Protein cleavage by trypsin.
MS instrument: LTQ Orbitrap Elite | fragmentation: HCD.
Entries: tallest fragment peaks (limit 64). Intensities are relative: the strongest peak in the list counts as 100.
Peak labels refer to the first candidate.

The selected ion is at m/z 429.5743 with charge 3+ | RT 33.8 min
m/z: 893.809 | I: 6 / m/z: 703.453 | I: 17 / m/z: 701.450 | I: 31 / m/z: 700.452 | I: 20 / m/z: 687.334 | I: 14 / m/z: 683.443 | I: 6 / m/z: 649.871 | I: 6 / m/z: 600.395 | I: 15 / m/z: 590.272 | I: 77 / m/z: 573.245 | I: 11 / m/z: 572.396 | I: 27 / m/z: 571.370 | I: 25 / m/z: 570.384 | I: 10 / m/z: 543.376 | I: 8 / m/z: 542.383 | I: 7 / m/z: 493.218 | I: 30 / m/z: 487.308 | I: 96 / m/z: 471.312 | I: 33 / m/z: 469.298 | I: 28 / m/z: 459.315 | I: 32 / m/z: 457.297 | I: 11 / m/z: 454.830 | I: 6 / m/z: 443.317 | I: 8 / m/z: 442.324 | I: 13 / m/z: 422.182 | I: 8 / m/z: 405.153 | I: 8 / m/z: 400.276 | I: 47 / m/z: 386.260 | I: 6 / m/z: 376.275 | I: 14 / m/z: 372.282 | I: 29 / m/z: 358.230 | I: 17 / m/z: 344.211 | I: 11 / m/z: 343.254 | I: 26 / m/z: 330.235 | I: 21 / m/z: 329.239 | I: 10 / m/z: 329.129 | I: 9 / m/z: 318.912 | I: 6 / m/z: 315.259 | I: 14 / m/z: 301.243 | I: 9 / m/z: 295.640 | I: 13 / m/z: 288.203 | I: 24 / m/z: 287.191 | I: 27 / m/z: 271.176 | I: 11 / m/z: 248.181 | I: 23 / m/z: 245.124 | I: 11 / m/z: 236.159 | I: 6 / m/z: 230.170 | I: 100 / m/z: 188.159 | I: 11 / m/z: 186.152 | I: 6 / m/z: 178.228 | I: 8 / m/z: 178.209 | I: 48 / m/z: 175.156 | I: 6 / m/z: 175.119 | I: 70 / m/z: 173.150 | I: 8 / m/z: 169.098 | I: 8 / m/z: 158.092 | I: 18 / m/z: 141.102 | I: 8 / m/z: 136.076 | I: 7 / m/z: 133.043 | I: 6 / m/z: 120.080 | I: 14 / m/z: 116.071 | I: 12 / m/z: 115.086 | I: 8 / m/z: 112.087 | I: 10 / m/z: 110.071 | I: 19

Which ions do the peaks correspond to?
y1 +R	175.119
y3 +C(cam)S	422.182
y4 +A	493.218
y5 +P	590.272
y5^2	295.640
b1 +(tmt)-G	287.191
b2 +L	400.276
b3 +S	487.308
b4 +L	600.395
y1-17	158.092
y2-17	245.124
y3-17	405.153
y5-17	573.245
b3-18	469.298
a2	372.282
a3	459.315
a4	572.396
PA-28 internal	141.102
PA internal	169.098
PAC(cam) internal	329.129
immonium R-17	112.087
immonium C(cam)	133.043
tag ion	230.170

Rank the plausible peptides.
(tmt)-GLSLPPAC(cam)SR
ID confidence: very strong

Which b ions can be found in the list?
b1, b2, b3 and b4.

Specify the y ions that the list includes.
y1, y3, y4 and y5.

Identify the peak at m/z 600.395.
At m/z 600.395 the ion is b4, which denotes the first 4 residues (GLSL), charge 1+.